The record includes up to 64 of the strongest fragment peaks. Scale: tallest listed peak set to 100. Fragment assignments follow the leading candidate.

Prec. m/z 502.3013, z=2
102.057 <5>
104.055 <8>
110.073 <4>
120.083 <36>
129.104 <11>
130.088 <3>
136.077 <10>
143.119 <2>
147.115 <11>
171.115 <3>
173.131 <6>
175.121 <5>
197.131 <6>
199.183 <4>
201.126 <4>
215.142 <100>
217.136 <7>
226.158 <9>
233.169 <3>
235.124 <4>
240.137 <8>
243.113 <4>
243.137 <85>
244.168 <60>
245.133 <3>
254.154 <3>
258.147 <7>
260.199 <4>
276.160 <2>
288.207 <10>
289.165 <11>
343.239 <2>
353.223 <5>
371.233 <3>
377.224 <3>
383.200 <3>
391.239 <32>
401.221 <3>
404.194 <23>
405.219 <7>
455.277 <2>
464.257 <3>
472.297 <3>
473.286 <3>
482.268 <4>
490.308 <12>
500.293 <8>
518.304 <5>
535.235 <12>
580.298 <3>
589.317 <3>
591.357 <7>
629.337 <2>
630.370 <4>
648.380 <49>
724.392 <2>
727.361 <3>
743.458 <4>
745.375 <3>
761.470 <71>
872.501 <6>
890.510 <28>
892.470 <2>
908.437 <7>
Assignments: 215.142: a2; 243.137: b2; 761.470: y7; 244.168: y2; 648.380: y6; 120.083: immonium F; 391.239: y3; 890.510: y8; 490.308: y4; 129.104: y1-H2O; 147.115: y1; 226.158: y2-H2O; 240.137: int. GTV-H2O; 258.147: int. GTV; 405.219: int. GTVF; 217.136: int. FP-CO; 591.357: y5; 173.131: int. TV-CO; 872.501: y8-H2O; 102.057: immonium E; 201.126: int. TV; 630.370: y6-H2O; 743.458: y7-H2O; 130.088: y1-NH3; 245.133: int. FP; 371.233: int. IGTV; 171.115: int. IG; 472.297: y4-H2O; 473.286: y4-NH3; 143.119: int. IG-CO
Top candidate: IEIGTVFPK (prob. 99%)
Mods: none | Elemental formula: C48H78N10O13 | Calculated mass: 1002.5750 Da | Precursor mass error: +13.0 ppm | From protein: Cell shape-determining protein MreB (mreB, A0AAW9K1M6) | Protein positions: 207-215 | Protein's organism: Carnobacterium maltaromaticum

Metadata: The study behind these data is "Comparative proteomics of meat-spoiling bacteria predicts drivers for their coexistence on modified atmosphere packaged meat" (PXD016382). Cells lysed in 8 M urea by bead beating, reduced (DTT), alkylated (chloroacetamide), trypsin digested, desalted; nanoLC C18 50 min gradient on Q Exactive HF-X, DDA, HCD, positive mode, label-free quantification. Conditions of this sample: material: bacterial cells; medium: meat simulation medium; time: exponential growth phase. The protease used was trypsin. Instrument = Q Exactive HF-X; fragmentation = HCD.